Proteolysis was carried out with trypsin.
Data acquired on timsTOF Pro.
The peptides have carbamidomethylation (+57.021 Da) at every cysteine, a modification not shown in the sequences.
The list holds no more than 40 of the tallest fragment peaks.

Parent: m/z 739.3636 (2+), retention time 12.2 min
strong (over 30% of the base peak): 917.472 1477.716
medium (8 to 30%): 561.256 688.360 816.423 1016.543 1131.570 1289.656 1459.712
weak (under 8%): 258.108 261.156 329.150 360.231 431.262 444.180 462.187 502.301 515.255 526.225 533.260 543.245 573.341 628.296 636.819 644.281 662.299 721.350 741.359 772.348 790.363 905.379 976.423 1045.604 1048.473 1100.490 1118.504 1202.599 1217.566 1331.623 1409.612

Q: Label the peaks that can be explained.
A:
258.108: b3-18
261.156: y2
329.150: b4-18
360.231: y3
431.262: y4
444.180: b5-18
462.187: b5
502.301: y5
533.260: a6
543.245: b6-18
561.256: b6
573.341: y6
636.819: y13-17^2
644.281: b7-18
662.299: b7
688.360: y7
772.348: b8-18
790.363: b8
816.423: y8
905.379: b9
917.472: y9
976.423: b10
1016.543: y10
1100.490: b12-18
1118.504: b12
1131.570: y11
1202.599: y12
1217.566: b13
1289.656: y13
1331.623: b14
1477.716: precursor

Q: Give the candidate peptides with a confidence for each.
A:
  STSADVTQDAAAVNK (99%)

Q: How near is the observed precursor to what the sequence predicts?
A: +4.8 ppm, based on a calculated m/z of 739.3601.

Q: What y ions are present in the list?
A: y2, y3, y4, y5, y6, y7, y8, y9, y10, y11, y12 and y13.